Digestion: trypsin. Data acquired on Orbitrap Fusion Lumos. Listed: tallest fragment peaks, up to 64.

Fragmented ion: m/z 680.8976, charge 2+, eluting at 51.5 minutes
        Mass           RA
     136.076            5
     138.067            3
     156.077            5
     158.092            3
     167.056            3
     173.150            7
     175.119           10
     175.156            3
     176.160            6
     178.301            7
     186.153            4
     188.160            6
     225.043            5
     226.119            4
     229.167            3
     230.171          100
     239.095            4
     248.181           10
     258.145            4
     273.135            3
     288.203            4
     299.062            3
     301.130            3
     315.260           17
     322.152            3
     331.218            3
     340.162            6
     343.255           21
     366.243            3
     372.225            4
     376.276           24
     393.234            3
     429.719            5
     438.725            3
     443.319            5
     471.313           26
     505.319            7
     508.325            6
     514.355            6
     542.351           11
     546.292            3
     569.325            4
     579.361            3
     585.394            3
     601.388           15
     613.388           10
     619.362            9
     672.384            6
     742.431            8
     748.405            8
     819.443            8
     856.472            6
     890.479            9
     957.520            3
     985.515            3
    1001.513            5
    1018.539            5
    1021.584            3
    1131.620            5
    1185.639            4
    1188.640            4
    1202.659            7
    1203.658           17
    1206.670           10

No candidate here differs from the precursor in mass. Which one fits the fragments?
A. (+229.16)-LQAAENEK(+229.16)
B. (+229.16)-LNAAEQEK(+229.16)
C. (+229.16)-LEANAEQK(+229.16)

(+229.16)-LQAAENEK(+229.16), listed as A. Matches (b and y ions) = 14 for A, 6 for B and 4 for C.

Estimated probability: 99%
Ions assigned: 230.17 [cleaved tag]; 315.26 [a1+]; 343.26 [b1+]; 376.28 [y1+]; 443.32 [a2+]; 471.31 [b2+]; 505.32 [y2+]; 514.36 [a3+]; 542.35 [b3+]; 585.39 [a4+]; 613.39 [b4+]; 619.36 [y3+]; 672.38 [p-NH3++]; 742.43 [b5+]; 748.41 [y4+]; 819.44 [y5+]; 856.47 [b6+]; 890.48 [y6+]; 957.52 [a7+]; 985.52 [b7+]; 1001.51 [y7-NH3+]; 1018.54 [y7+]